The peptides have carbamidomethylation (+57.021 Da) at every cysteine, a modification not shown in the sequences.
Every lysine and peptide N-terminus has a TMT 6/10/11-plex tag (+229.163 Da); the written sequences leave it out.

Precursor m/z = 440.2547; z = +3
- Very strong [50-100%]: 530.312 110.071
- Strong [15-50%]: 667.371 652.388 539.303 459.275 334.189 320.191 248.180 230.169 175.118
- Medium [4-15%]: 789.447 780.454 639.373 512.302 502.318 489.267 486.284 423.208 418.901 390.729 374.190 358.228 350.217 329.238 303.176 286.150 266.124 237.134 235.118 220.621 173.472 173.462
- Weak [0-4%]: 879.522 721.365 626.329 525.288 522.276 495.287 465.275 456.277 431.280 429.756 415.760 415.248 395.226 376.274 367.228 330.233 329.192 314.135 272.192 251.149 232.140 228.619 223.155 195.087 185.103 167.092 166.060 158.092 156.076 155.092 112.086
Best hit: QTAHLVHQR
Certainty: 0.99
Mods: only the fixed ones
Formula: C54[13C]4H96N19[15N]O15
Calculated mass: 1317.7469 Da
Explained intensity: 74%
Cleavages seen: 8 of 8
Protein: EDC4-like protein pdc1 beta-propeller domain-containing protein (CTHT_0007720, G0RYS4)
Residues: 1331-1339
Organism: Chaetomium thermophilum
Measured neutral mass: 1317.742 Da
Matched peaks: 175.118 [y1], 303.176 [y2], 220.621 [y3^2], 539.303 [y4], 652.388 [y5], 789.447 [y6], 395.226 [y6^2], 358.228 [b1], 459.275 [b2], 530.312 [b3], 667.371 [b4], 334.189 [b4^2], 780.454 [b5], 390.729 [b5^2], 879.522 [b6], 158.092 [y1-NH3], 286.150 [y2-NH3], 423.208 [y3-NH3], 522.276 [y4-NH3], 512.302 [b3-H2O], 330.233 [a1], 431.280 [a2], 502.318 [a3], 639.373 [a4], 223.155 [internal HL-CO], 237.134 [internal VH], 251.149 [internal HL], 266.124 [internal HQ], 350.217 [internal HLV], 110.071 [immonium H], 112.086 [immonium R-NH3], 230.169 [whole tag]

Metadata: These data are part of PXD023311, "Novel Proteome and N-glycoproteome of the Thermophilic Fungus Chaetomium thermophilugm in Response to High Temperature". The sample under study is from Thermochaetoides thermophila. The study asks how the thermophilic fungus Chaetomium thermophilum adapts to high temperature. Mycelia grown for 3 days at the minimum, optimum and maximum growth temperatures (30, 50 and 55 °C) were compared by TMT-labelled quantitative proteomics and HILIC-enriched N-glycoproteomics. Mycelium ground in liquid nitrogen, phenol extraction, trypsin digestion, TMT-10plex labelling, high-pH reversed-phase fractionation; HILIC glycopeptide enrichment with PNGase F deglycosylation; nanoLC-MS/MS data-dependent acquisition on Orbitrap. Sample conditions: strain: CGMCC 3.17990; material: mycelium; medium: CCM medium; time: 3 days growth; temperature: 30, 50 and 55 °C mixed in one TMT set; fraction: 14. Enzyme used for proteolysis: trypsin. Setup: Q Exactive Plus, HCD.